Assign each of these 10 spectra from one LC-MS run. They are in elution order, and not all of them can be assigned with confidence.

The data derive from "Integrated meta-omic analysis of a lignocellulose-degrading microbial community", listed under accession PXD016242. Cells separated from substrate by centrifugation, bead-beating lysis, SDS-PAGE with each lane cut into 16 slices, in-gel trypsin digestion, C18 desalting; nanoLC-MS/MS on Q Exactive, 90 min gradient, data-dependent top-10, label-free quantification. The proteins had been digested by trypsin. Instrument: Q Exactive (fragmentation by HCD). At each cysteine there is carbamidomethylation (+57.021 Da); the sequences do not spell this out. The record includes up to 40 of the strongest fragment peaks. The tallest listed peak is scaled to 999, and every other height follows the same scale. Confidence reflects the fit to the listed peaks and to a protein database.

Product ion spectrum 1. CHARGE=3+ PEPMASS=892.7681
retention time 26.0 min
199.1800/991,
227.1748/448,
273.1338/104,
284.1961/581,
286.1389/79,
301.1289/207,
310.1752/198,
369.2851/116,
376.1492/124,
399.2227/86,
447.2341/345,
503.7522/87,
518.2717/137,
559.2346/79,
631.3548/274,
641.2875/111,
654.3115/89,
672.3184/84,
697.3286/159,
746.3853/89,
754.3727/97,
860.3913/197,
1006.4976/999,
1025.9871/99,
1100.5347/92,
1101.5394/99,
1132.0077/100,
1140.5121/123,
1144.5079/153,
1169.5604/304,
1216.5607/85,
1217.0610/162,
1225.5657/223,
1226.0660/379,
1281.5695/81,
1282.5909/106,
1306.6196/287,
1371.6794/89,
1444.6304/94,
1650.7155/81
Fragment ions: {"310.18": "y2", "447.23": "y3", "518.27": "y4", "631.35": "y5", "746.39": "y6", "1006.50": "y8", "503.75": "y8^2", "1169.56": "y9", "1306.62": "y10", "1650.72": "y13", "1140.51": "y19^2", "1225.57": "y21^2", "227.17": "b2", "284.20": "b3", "754.37": "b14^2", "1132.01": "y19-NH3^2", "1216.56": "y21-H2O^2", "1217.06": "y21-NH3^2", "199.18": "a2", "273.13": "internal HY-CO", "286.14": "internal GLD", "301.13": "internal HY", "376.15": "internal PYD", "399.22": "internal LGLD", "697.33": "internal PYDLAH", "1226.07": "y21^2 13C"}
Putative IDs:
  ILGLDDSALKDN[+0.9840]NHYPYDLAHYK | 50%
  ILGLDDSALKDNN[+0.9840]HYPYDLAHYK | 45%
The fragments leave the site open.

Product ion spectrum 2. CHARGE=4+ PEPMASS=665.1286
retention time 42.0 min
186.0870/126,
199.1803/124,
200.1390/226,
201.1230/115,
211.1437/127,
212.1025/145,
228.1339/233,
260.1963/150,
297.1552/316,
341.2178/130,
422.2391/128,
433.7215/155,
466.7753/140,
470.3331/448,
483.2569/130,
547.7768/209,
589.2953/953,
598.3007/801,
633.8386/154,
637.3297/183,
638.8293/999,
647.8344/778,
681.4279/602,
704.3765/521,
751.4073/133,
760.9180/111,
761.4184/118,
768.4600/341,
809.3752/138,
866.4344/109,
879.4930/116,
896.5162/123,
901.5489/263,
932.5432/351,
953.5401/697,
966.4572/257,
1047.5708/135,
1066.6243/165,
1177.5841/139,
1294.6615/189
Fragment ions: none
Putative IDs: unknown

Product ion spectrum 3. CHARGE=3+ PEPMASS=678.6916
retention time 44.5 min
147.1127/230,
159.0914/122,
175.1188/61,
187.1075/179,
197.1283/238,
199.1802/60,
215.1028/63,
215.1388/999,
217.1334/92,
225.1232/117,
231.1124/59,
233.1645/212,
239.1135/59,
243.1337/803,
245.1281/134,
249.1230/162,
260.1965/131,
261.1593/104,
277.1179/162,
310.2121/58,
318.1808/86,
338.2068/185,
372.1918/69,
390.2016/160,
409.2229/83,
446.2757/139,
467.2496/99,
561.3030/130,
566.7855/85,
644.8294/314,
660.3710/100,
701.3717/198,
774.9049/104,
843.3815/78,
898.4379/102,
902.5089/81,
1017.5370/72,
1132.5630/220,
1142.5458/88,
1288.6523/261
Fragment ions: {"147.11": "y1", "260.20": "y2", "446.28": "y3", "561.30": "y4", "660.37": "y5", "902.51": "y7", "1017.54": "y8", "1132.56": "y9", "566.79": "y9^2", "1288.65": "y11", "644.83": "y11^2", "701.37": "y12^2", "774.90": "y13^2", "243.13": "b2", "225.12": "b2-H2O", "338.21": "b3-H2O", "467.25": "b4-H2O", "215.14": "a2", "187.11": "internal VD-CO", "215.10": "internal VD", "233.16": "internal FL-CO", "249.12": "internal EF-CO", "261.16": "internal FL", "277.12": "internal EF", "318.18": "internal FLG", "372.19": "internal LEF-H2O", "390.20": "internal LEF", "159.09": "W immonium"}
Putative IDs:
  ELLEFLGVDDNKVDWIK via the M+1 peak | 99%

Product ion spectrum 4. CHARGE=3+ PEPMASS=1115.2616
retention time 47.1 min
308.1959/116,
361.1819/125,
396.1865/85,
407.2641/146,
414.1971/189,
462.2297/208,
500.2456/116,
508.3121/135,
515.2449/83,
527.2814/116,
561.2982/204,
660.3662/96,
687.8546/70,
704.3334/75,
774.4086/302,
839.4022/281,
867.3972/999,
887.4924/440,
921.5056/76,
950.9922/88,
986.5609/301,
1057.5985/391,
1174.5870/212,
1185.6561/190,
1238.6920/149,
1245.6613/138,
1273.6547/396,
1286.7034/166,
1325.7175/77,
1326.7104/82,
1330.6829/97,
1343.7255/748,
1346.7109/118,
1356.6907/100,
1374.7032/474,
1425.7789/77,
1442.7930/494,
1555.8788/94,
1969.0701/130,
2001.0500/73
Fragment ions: {"361.18": "y3", "462.23": "y4", "561.30": "y5", "660.37": "y6", "774.41": "y7", "887.49": "y8", "986.56": "y9", "1057.60": "y10", "1185.66": "y11", "1286.70": "y12", "1343.73": "y13", "1442.79": "y14", "1555.88": "y15", "1969.07": "y19", "1238.69": "y24^2", "500.25": "b4", "704.33": "b6", "867.40": "b7", "1174.59": "b10", "1273.65": "b11", "1374.70": "b12", "687.85": "b12^2", "950.99": "b17^2", "1325.72": "y13-H2O", "1326.71": "y13-NH3", "1425.78": "y14-NH3", "1356.69": "b12-H2O", "839.40": "a7", "1245.66": "a11", "1346.71": "a12", "308.20": "internal PPL", "407.26": "internal PPLV", "414.20": "internal PTSQ", "508.31": "internal PPLVT", "527.28": "internal PTSQI"}
Putative IDs:
  VREDFGYPPLVTPTSQIVGTQAVLNVVTGER via the M+1 peak | 99%

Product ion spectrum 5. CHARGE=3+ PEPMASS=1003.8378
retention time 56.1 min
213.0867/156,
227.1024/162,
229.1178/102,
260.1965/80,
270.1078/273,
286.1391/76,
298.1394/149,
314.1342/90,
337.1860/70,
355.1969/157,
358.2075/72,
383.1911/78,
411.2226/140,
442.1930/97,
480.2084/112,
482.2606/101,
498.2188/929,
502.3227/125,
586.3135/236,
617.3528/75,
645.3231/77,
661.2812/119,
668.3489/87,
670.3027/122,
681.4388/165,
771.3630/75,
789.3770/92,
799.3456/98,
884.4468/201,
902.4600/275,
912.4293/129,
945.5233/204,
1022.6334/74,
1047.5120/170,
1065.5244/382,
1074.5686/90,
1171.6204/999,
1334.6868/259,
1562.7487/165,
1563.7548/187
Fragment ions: {"260.20": "y2", "502.32": "y4", "617.35": "y5", "945.52": "y8", "1074.57": "y9", "1171.62": "y10", "586.31": "y10^2", "1334.69": "y11", "645.32": "b6", "789.38": "b8", "902.46": "b9", "1065.52": "b10", "1562.75": "b15", "771.36": "b8-H2O", "884.45": "b9-H2O", "1047.51": "b10-H2O", "213.09": "internal PN[+0.9840]", "227.10": "internal PE", "229.12": "internal ID", "270.11": "internal PN[+0.9840]G", "286.14": "internal N[+0.9840]GI", "298.14": "internal PAE", "314.13": "internal PES", "383.19": "internal PN[+0.9840]GI", "411.22": "internal PAEL", "442.19": "internal PESQ", "482.26": "internal PAELA", "498.22": "internal PN[+0.9840]GID", "670.30": "internal PESQLD", "1563.75": "b15 13C"}
Putative IDs:
  YPAELAGSLYPN[+0.9840]GIDIYPESQLDELIK | 70%
  something else | 30%

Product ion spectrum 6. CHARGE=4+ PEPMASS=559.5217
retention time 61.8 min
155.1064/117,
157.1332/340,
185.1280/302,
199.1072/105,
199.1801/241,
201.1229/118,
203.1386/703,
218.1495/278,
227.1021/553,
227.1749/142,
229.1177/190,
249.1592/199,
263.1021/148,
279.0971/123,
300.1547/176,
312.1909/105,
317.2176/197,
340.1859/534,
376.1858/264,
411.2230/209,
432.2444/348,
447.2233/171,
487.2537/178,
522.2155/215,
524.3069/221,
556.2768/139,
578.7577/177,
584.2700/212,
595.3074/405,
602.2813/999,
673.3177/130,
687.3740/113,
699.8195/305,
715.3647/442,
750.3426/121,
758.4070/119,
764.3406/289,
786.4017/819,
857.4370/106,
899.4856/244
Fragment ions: {"218.15": "y2", "317.22": "y3", "432.24": "y4", "595.31": "y5", "227.17": "b2", "201.12": "y2-NH3", "199.18": "a2"}
Putative IDs:
  LLYLEDEELLEELYDVAK with a calcium ion in place of two protons (+37.947 Da) (unlocalised) | 40%
  something else | 60%

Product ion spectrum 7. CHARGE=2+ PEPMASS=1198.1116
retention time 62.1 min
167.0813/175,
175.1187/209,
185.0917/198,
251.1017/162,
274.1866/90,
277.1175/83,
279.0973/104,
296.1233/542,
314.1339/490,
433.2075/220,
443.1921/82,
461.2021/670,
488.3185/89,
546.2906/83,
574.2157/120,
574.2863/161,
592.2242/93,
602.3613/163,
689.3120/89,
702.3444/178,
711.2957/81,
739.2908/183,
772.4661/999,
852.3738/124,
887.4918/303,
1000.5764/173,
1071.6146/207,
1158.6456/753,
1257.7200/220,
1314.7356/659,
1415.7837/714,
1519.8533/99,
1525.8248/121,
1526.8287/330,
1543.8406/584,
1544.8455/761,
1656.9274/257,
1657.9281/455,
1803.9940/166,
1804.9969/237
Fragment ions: {"175.12": "y1", "274.19": "y2", "488.32": "y4", "602.36": "y5", "772.47": "y7", "887.49": "y8", "1000.58": "y9", "1071.61": "y10", "1158.65": "y11", "1257.72": "y12", "1314.74": "y13", "1415.78": "y14", "1543.84": "y15", "1656.93": "y16", "1803.99": "y17", "279.10": "b2", "592.22": "b5", "739.29": "b6", "852.37": "b7", "1525.82": "y15-H2O", "574.22": "b5-H2O", "251.10": "a2", "711.30": "a6", "167.08": "internal PS-H2O", "185.09": "internal PS", "277.12": "internal EF", "296.12": "internal PSE-H2O", "314.13": "internal PSE", "461.20": "internal PSEF", "574.29": "internal PSEFI", "702.34": "internal PSEFIQ", "1544.85": "y15 13C", "1657.93": "y16 13C", "1805.00": "y17 13C"}
Putative IDs:
  DYPSEFIQTGVSAIDGLNTLVR | 75%
  something else | 25%

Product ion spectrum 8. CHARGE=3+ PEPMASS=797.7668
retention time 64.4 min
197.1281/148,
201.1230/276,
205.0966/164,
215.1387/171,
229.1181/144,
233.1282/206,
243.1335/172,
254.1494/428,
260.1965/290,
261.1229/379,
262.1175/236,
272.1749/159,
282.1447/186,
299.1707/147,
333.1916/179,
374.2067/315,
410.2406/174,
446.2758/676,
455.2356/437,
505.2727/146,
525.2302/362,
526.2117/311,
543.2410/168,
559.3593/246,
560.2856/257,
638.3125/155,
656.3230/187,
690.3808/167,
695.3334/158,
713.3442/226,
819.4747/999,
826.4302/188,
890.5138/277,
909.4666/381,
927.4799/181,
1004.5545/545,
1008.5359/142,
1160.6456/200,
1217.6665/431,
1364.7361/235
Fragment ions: {"260.20": "y2", "446.28": "y3", "559.36": "y4", "819.47": "y6", "410.24": "y6^2", "890.51": "y7", "1004.55": "y8", "1160.65": "y10", "1217.67": "y11", "1364.74": "y12", "299.17": "b3", "543.24": "b5", "656.32": "b6", "713.34": "b7", "826.43": "b8", "927.48": "b9", "282.14": "b3-NH3", "525.23": "b5-H2O", "526.21": "b5-NH3", "638.31": "b6-H2O", "695.33": "b7-H2O", "909.47": "b9-H2O", "1008.54": "b10-H2O", "197.13": "internal LT-H2O", "201.12": "internal TV", "205.10": "internal FG", "215.14": "internal LT", "229.12": "internal DI", "233.13": "internal PY-CO", "243.13": "internal LE", "261.12": "internal PY", "262.12": "internal FGG", "374.21": "internal PYI", "560.29": "internal PYIW"}
Putative IDs:
  QGLEDIGLTVFGGVNAPYIWLK via the M+1 peak | 99%

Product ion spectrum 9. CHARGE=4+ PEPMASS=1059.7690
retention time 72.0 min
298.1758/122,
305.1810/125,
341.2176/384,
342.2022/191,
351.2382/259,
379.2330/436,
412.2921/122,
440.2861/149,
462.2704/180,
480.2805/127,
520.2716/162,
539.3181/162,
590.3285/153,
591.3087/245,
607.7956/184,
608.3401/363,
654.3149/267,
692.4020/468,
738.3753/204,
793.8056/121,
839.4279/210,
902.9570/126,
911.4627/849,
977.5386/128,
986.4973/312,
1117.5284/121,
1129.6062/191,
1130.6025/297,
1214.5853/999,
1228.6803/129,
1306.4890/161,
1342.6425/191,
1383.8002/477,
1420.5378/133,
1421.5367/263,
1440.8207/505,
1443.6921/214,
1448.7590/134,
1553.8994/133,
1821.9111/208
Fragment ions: {"305.18": "y3", "520.27": "y5", "591.31": "y6", "738.38": "y7", "839.43": "y8", "986.50": "y9", "1117.53": "y10", "1214.59": "y11", "607.80": "y11^2", "1342.64": "y12", "1443.69": "y13", "1821.91": "y17", "911.46": "y17^2", "1306.49": "b10", "1420.54": "b11", "902.96": "y17-NH3^2", "1129.61": "y21-H2O^2", "298.18": "internal PSL", "341.22": "internal QIV", "342.20": "internal IVE", "379.23": "internal LPPA", "480.28": "internal PPAIT", "539.32": "internal PSLIQ", "608.34": "internal PPAITQ", "1421.54": "b11 13C"}
Putative IDs:
  YWTDM[+15.9949]DFTTENPSLIQIVELPPAITQPMFTFANTGTK via the M+2 peak | 75%
  YW[+15.9949]TDMDFTTENPSLIQIVELPPAITQPMFTFANTGTK via the M+2 peak | 10%
  something else | 15%
The fragments leave the site open.

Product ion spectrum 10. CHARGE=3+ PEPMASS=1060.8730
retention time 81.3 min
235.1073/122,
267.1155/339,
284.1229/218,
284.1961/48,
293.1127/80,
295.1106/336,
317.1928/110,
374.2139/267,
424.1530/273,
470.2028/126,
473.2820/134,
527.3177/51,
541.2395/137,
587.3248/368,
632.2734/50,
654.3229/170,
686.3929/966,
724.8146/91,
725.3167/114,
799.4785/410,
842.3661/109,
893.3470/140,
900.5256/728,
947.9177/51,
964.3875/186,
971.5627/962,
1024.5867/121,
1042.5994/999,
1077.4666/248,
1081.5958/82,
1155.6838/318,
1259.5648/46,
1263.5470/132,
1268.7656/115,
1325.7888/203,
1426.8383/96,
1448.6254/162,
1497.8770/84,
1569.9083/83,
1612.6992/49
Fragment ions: {"317.19": "y3", "374.21": "y4", "473.28": "y5", "587.32": "y6", "686.39": "y7", "799.48": "y8", "900.53": "y9", "971.56": "y10", "1042.60": "y11", "1155.68": "y12", "1268.77": "y13", "1325.79": "y14", "1426.84": "y15", "1497.88": "y16", "295.11": "b2", "424.15": "b3", "893.35": "b7", "964.39": "b8", "1077.47": "b9", "1263.55": "b10", "1448.63": "b12", "1024.59": "y11-H2O", "267.12": "a2", "235.11": "internal AY", "284.12": "internal PAD", "284.20": "internal GLL", "293.11": "internal YE", "470.20": "internal PADW", "541.24": "internal PADWA", "654.32": "internal PADWAL"}
Putative IDs:
  MYEPADWALWNAYAATGLLAATIVNVGAAR via the M+1 peak | 99%